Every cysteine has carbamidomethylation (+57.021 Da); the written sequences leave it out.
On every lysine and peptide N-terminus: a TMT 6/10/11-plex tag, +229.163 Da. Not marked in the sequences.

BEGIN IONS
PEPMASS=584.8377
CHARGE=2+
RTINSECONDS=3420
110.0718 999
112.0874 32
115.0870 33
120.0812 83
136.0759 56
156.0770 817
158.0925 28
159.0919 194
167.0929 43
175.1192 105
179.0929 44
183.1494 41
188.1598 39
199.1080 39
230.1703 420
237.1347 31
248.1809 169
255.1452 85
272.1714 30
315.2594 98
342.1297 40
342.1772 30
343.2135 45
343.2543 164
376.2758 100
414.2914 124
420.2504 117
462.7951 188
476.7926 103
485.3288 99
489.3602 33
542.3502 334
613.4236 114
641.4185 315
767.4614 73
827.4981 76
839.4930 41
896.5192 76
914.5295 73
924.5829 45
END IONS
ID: IAAGVWSVH
Confidence in the match: firm
Modified residues: only the fixed ones | Chemical formula: C52[13C]4H86N13[15N]O13 | Precursor mass error: +0.4 ppm | Matched intensity: 73% | Cleavages seen: 8 of 8 | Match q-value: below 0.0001
Annotation: Imm-H = 110.0718, y1 = 156.0770, Imm-W = 159.0919, intact tag = 230.1703, y2-H2O = 237.1347, y2 = 255.1452, a1 = 315.2594, y3 = 342.1772, b1 = 343.2543, b2 = 414.2914, b3 = 485.3288, b4 = 542.3502, a5 = 613.4236, b5 = 641.4185, b6 = 827.4981, b7-H2O = 896.5192, b7 = 914.5295

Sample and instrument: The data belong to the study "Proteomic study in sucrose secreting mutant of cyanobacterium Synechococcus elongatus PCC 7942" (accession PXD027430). The biological material was derived from Synechococcus elongatus PCC 7942 = FACHB-805. Protein pellets digested with trypsin in ammonium bicarbonate/trifluoroethanol after TCEP/iodoacetamide; C18 StageTip cleanup; TMT labelling, pooled, SepPak cleanup; nanoLC C18 125 min gradient; Q Exactive HF-X, top-10 HCD. Sample conditions: strain: PCC 7942. Proteins were subjected to digestion with trypsin.